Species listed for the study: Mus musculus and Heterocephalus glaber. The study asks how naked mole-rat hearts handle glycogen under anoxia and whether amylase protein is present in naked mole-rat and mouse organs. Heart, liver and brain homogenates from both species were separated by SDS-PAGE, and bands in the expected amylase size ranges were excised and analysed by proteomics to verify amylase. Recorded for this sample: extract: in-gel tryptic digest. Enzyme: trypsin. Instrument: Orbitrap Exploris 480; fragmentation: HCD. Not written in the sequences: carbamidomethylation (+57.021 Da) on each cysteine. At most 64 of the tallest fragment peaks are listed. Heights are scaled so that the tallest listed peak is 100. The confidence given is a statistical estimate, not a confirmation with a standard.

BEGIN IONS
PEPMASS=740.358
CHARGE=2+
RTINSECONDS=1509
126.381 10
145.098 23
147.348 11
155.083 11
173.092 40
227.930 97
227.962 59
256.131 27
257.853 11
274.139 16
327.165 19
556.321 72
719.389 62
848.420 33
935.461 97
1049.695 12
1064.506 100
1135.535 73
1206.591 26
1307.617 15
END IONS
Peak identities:
a2	145.098
b2-H2O	155.083
b2	173.092
b3-H2O	256.131
b3	274.139
b4-H2O	327.165
y5	556.321
y6	719.389
y7	848.420
y8	935.461
y9	1064.506
y10	1135.535
y11	1206.591
y12	1307.617
Putative IDs:
#1 TATAAESEYPNGIR (confidence 99%)
PTMs: none
Calculated monoisotopic mass: 1478.7001 Da
Intensity explained: 75%
From protein: Adenylate kinase 2, mitochondrial (AK2, G5B5K5)
Location: 4-17
Species: Heterocephalus glaber
Order not shown by the fragments: T1-A2, P10-R14